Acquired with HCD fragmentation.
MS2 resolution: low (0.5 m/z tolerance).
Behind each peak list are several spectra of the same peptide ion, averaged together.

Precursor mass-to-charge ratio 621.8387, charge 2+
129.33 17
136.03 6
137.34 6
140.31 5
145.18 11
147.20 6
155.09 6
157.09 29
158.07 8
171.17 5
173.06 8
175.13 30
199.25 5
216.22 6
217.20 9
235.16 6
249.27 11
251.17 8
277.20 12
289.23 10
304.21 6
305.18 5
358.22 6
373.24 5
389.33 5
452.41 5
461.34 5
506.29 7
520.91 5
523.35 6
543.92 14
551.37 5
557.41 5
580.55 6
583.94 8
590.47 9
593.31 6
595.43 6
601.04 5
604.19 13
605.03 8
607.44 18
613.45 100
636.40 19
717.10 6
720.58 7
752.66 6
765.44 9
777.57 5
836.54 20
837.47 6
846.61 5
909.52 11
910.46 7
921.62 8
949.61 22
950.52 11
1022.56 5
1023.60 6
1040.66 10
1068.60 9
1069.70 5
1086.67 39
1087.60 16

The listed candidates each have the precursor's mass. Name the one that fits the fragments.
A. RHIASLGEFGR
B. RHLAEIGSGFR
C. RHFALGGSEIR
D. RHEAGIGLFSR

RHLAEIGSGFR, choice B. How many b and y ions does each candidate match? 8 for A, 16 for B, 5 for C and 6 for D.

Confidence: near certain
Explained peaks:
157.09  y1-H2O
175.13  y1
277.20  b2-NH3
389.33  b3-H2O
461.34  b4-NH3
506.29  y5-NH3
523.35  y5
543.92  y10^2
607.44  b5
636.40  y6
720.58  b6
765.44  y7
777.57  b7
836.54  y8
837.47  y8 M+1
846.61  b8-H2O
921.62  b9
949.61  y9
950.52  y9 M+1
1040.66  a10
1068.60  b10
1086.67  y10
1087.60  y10 M+1